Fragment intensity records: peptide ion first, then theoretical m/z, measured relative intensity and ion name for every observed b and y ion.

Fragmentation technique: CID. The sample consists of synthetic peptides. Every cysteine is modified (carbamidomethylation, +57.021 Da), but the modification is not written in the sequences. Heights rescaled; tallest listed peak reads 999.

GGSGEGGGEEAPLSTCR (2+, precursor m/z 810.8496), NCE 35
335.15: 40 "y2",
388.15: 20 "b5",
436.20: 80 "y3",
523.23: 220 "y4",
617.28: 10 "y12(2+)",
636.31: 30 "y5",
681.80: 20 "y13(2+)",
688.25: 40 "b9",
710.31: 60 "y14(2+)",
733.37: 999 "y6",
753.83: 60 "y15(2+)",
782.34: 20 "y16(2+)",
804.40: 240 "y7",
888.33: 270 "b11",
933.45: 220 "y8",
985.39: 10 "b12",
1062.49: 70 "y9",
1098.47: 130 "b13",
1119.51: 110 "y10",
1176.53: 100 "y11",
1185.50: 50 "b14",
1233.55: 210 "y12",
1286.55: 20 "b15",
1446.58: 20 "b16"

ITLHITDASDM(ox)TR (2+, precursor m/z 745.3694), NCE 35
276.17: 10 "y2",
423.20: 90 "y3",
465.28: 270 "b4",
534.27: 10 "b10(2+)",
538.23: 40 "y4",
578.37: 350 "b5",
581.76: 490 "y10(2+)",
607.79: 20 "b11(2+)",
625.26: 110 "y5",
638.30: 260 "y11(2+)",
679.41: 100 "b6",
688.83: 80 "y12(2+)",
696.30: 350 "y6",
794.44: 190 "b7",
811.33: 200 "y7",
865.48: 70 "b8",
912.37: 999 "y8",
952.51: 30 "b9",
1025.46: 539 "y9",
1067.54: 80 "b10",
1162.52: 90 "y10",
1214.57: 10 "b11",
1275.60: 20 "y11"

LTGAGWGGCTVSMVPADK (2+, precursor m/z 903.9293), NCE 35
262.14: 20 "y2",
333.18: 30 "y3",
343.20: 20 "b4",
400.22: 10 "b5",
430.23: 999 "y4",
474.25: 10 "y9(2+)",
529.30: 140 "y5",
582.77: 10 "y11(2+)",
586.30: 80 "b6",
643.32: 30 "b7",
660.34: 60 "y6",
700.34: 20 "b8",
704.32: 40 "y13(2+)",
732.83: 70 "y14(2+)",
747.37: 400 "y7",
768.35: 40 "y15(2+)",
796.86: 190 "y16(2+)",
846.44: 90 "y8",
847.39: 80 "y17(2+)",
860.37: 50 "b9",
947.49: 100 "y9",
961.42: 20 "b10",
1060.49: 110 "b11",
1107.52: 80 "y10",
1147.52: 30 "b12",
1164.54: 220 "y11",
1221.56: 569 "y12",
1278.56: 90 "b13",
1377.63: 599 "b14",
1407.64: 100 "y13",
1464.66: 120 "y14",
1474.68: 10 "b15",
1545.72: 10 "b16",
1592.72: 20 "y16",
1660.75: 30 "b17"

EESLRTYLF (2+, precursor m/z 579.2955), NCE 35
166.09: 258 "y1",
259.09: 97 "b2",
279.17: 999 "y2",
346.12: 32 "b3",
406.74: 48 "y6(2+)",
440.21: 129 "b7(2+)",
442.23: 129 "y3",
450.25: 129 "y7(2+)",
459.21: 16 "b4",
496.76: 919 "b8(2+)",
543.28: 193 "y4",
615.31: 64 "b5",
699.38: 274 "y5",
716.36: 64 "b6",
812.47: 48 "y6",
879.42: 500 "b7",
899.50: 338 "y7",
992.50: 580 "b8"